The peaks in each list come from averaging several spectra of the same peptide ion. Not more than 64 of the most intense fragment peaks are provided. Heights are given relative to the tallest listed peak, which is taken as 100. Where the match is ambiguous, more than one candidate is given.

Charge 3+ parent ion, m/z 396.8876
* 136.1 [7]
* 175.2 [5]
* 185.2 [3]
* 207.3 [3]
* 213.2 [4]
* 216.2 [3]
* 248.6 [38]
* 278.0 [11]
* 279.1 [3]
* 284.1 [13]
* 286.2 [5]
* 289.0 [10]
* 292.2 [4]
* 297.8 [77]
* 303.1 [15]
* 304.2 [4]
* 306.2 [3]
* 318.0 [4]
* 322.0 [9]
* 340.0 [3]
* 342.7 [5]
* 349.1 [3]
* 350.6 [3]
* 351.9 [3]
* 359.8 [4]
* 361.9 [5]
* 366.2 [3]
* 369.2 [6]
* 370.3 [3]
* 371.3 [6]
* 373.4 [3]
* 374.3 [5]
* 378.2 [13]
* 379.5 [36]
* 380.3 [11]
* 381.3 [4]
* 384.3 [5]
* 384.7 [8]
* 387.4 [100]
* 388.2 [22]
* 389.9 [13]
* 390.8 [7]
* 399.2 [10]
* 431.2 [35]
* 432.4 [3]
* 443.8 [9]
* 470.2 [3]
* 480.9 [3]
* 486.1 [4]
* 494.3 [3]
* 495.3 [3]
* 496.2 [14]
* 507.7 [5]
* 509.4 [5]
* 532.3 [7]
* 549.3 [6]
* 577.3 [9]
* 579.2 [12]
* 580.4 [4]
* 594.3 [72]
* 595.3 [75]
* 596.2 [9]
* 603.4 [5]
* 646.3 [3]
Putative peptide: RELPVYQQR
Estimated confidence: 99%
Modifications: none; Elemental formula: C52H85N17O15; Calculated mass: 1187.6411 Da; Cleavages seen: 5 of 8
Explained peaks:
immonium Y	136.1
b4++	248.6
y4++	297.8
y2+	303.1
b6++	379.5
b3+	399.2
y3+	431.2
y3+ isotope	432.4
b7++	443.8
b4+	496.2
b5-H2O+ or y4-NH3+	577.3
y4+	594.3
b5+	595.3
b5+ isotope	596.2

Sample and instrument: The sample was sourced from Schizosaccharomyces pombe. Fragmented using CID. Fragment m/z values are accurate only to about 0.5.